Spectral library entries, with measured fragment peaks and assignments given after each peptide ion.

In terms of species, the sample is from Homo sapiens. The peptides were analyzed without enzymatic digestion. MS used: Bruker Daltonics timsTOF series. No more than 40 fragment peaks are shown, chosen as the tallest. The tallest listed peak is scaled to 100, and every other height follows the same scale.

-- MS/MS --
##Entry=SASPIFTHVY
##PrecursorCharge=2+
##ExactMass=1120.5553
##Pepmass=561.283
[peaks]
Mz:400.18 intensity:15,
Mz:418.21 intensity:16 annotation:y3,
Mz:428.25 intensity:11,
Mz:439.73 intensity:16,
Mz:442.26 intensity:11,
Mz:478.28 intensity:10,
Mz:485.22 intensity:9,
Mz:512.18 intensity:11,
Mz:519.25 intensity:19 annotation:y4,
Mz:545.31 intensity:13,
Mz:596.32 intensity:48 annotation:internal-PIFTH,
Mz:616.30 intensity:10,
Mz:626.25 intensity:15,
Mz:628.32 intensity:11,
Mz:648.35 intensity:16,
Mz:657.30 intensity:10,
Mz:664.39 intensity:10,
Mz:666.32 intensity:72 annotation:y5,
Mz:667.34 intensity:12 annotation:y5 isotope,
Mz:683.35 intensity:12,
Mz:693.40 intensity:12,
Mz:694.40 intensity:64,
Mz:695.39 intensity:29 annotation:internal-PIFTHV,
Mz:739.33 intensity:16,
Mz:742.43 intensity:9,
Mz:747.40 intensity:13,
Mz:763.44 intensity:12,
Mz:767.37 intensity:11,
Mz:779.40 intensity:36 annotation:y6,
Mz:796.39 intensity:9,
Mz:851.40 intensity:10,
Mz:867.44 intensity:18,
Mz:868.53 intensity:9,
Mz:876.46 intensity:100 annotation:y7,
Mz:921.49 intensity:30,
Mz:924.50 intensity:11,
Mz:963.48 intensity:24 annotation:y8,
Mz:989.47 intensity:10,
Mz:1017.50 intensity:14,
Mz:1122.57 intensity:46
Estimated confidence: very strong, 99%

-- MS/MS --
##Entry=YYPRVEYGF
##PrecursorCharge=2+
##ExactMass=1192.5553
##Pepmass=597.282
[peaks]
Mz:299.13 intensity:9 annotation:a2,
Mz:434.22 intensity:4 annotation:y7^2+,
Mz:482.27 intensity:4 annotation:internal-PRVE,
Mz:514.14 intensity:1,
Mz:532.30 intensity:1,
Mz:588.29 intensity:5,
Mz:589.80 intensity:1,
Mz:628.30 intensity:2,
Mz:645.34 intensity:4 annotation:internal-PRVEY,
Mz:651.36 intensity:1,
Mz:674.35 intensity:2,
Mz:702.35 intensity:12 annotation:internal-PRVEYG,
Mz:720.36 intensity:2,
Mz:750.34 intensity:2,
Mz:767.42 intensity:1,
Mz:770.38 intensity:3 annotation:y6,
Mz:780.40 intensity:3 annotation:a6,
Mz:808.39 intensity:13 annotation:b6,
Mz:849.41 intensity:3 annotation:y7-18,
Mz:865.43 intensity:2,
Mz:867.43 intensity:100 annotation:y7,
Mz:924.41 intensity:1,
Mz:943.47 intensity:4 annotation:a7,
Mz:954.44 intensity:1,
Mz:971.46 intensity:9 annotation:b7,
Mz:1020.44 intensity:1,
Mz:1028.48 intensity:7 annotation:b8,
Mz:1030.49 intensity:6 annotation:y8,
Mz:1032.51 intensity:2,
Mz:1082.57 intensity:1,
Mz:1114.52 intensity:1,
Mz:1192.61 intensity:3,
Mz:1195.65 intensity:7
Estimated confidence: very strong, 99%

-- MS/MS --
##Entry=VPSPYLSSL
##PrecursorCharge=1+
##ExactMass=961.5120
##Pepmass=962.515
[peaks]
Mz:261.11 intensity:6,
Mz:346.18 intensity:6,
Mz:348.15 intensity:9 annotation:internal-SPY,
Mz:374.20 intensity:14 annotation:internal-PYL,
Mz:417.21 intensity:7,
Mz:419.23 intensity:5,
Mz:443.22 intensity:8,
Mz:445.21 intensity:14 annotation:internal-PSPY,
Mz:461.23 intensity:8 annotation:internal-SPYL,
Mz:502.27 intensity:6,
Mz:516.28 intensity:16 annotation:a5,
Mz:530.29 intensity:10,
Mz:538.27 intensity:7,
Mz:540.28 intensity:6,
Mz:544.27 intensity:17 annotation:b5,
Mz:548.27 intensity:11 annotation:internal-PYLSS,
Mz:558.29 intensity:27 annotation:internal-PSPYL,
Mz:583.29 intensity:6,
Mz:613.30 intensity:6,
Mz:617.31 intensity:6,
Mz:627.31 intensity:8,
Mz:629.36 intensity:41 annotation:a6,
Mz:645.32 intensity:14 annotation:internal-PSPYLS,
Mz:657.36 intensity:49 annotation:b6,
Mz:661.35 intensity:13 annotation:y6-18,
Mz:679.36 intensity:100 annotation:y6,
Mz:714.34 intensity:5,
Mz:726.38 intensity:12 annotation:b7-18,
Mz:744.39 intensity:23 annotation:b7,
Mz:748.38 intensity:10 annotation:y7-18,
Mz:760.36 intensity:6,
Mz:766.40 intensity:19 annotation:y7,
Mz:795.40 intensity:7,
Mz:814.41 intensity:11,
Mz:831.41 intensity:13 annotation:b8,
Mz:845.44 intensity:7 annotation:y8-18,
Mz:849.42 intensity:7,
Mz:863.44 intensity:47 annotation:y8,
Mz:926.49 intensity:6,
Mz:944.50 intensity:16 annotation:precursor-18
Estimated confidence: very strong, 99%

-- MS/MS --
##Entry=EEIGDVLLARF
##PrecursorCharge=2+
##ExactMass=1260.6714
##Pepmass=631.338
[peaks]
Mz:259.09 intensity:4 annotation:b2,
Mz:286.13 intensity:7 annotation:internal-IGD,
Mz:322.18 intensity:3 annotation:y2,
Mz:326.17 intensity:2,
Mz:328.14 intensity:2,
Mz:354.16 intensity:5 annotation:b3-18,
Mz:385.21 intensity:2 annotation:internal-IGDV,
Mz:393.22 intensity:15 annotation:y3,
Mz:432.15 intensity:3,
Mz:498.28 intensity:3,
Mz:506.30 intensity:29 annotation:y4,
Mz:526.21 intensity:13 annotation:b5-18,
Mz:544.21 intensity:2 annotation:b5,
Mz:553.38 intensity:2,
Mz:588.37 intensity:3,
Mz:597.29 intensity:3,
Mz:600.30 intensity:2,
Mz:615.29 intensity:2 annotation:a6,
Mz:619.39 intensity:55 annotation:y5,
Mz:622.34 intensity:2 annotation:precursor-18^2+,
Mz:625.27 intensity:5 annotation:b6-18,
Mz:643.29 intensity:4 annotation:b6,
Mz:715.46 intensity:4,
Mz:717.46 intensity:5,
Mz:718.45 intensity:41 annotation:y6,
Mz:725.43 intensity:5,
Mz:738.35 intensity:2 annotation:b7-18,
Mz:743.44 intensity:4,
Mz:787.43 intensity:2,
Mz:829.54 intensity:5,
Mz:833.48 intensity:36 annotation:y7,
Mz:872.49 intensity:2 annotation:y8-18,
Mz:889.38 intensity:4,
Mz:890.50 intensity:100 annotation:y8,
Mz:1002.46 intensity:2,
Mz:1003.59 intensity:40 annotation:y9,
Mz:1016.63 intensity:2,
Mz:1096.59 intensity:2 annotation:b10,
Mz:1145.66 intensity:3,
Mz:1260.69 intensity:29
Estimated confidence: very strong, 99%

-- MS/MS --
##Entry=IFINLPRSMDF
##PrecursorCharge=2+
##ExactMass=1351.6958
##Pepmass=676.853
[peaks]
Mz:228.13 intensity:3 annotation:internal-IN,
Mz:233.16 intensity:6 annotation:a2,
Mz:280.13 intensity:3,
Mz:324.19 intensity:2,
Mz:329.21 intensity:2,
Mz:374.23 intensity:3 annotation:b3,
Mz:460.29 intensity:2 annotation:a4,
Mz:471.26 intensity:3 annotation:b4-17,
Mz:488.28 intensity:14 annotation:b4,
Mz:587.25 intensity:3 annotation:internal-PRSMD,
Mz:605.26 intensity:2,
Mz:655.28 intensity:3 annotation:y5,
Mz:681.38 intensity:6 annotation:b6-17,
Mz:700.34 intensity:4,
Mz:717.36 intensity:2,
Mz:735.31 intensity:3 annotation:y6-17,
Mz:751.36 intensity:2,
Mz:752.33 intensity:100 annotation:y6,
Mz:814.38 intensity:9,
Mz:847.40 intensity:4 annotation:y7-18,
Mz:865.42 intensity:17 annotation:y7,
Mz:875.40 intensity:3,
Mz:913.44 intensity:3,
Mz:927.47 intensity:5,
Mz:941.56 intensity:2 annotation:b8,
Mz:979.35 intensity:5,
Mz:979.47 intensity:78 annotation:y8,
Mz:981.46 intensity:3,
Mz:990.43 intensity:6,
Mz:1072.60 intensity:3 annotation:b9,
Mz:1074.53 intensity:3 annotation:y9-18,
Mz:1092.54 intensity:72 annotation:y9,
Mz:1094.56 intensity:3,
Mz:1107.53 intensity:4,
Mz:1187.62 intensity:2 annotation:b10,
Mz:1189.62 intensity:2,
Mz:1239.62 intensity:15 annotation:y10,
Mz:1335.70 intensity:3,
Mz:1353.67 intensity:5,
Mz:1636.79 intensity:4
Estimated confidence: very strong, 99%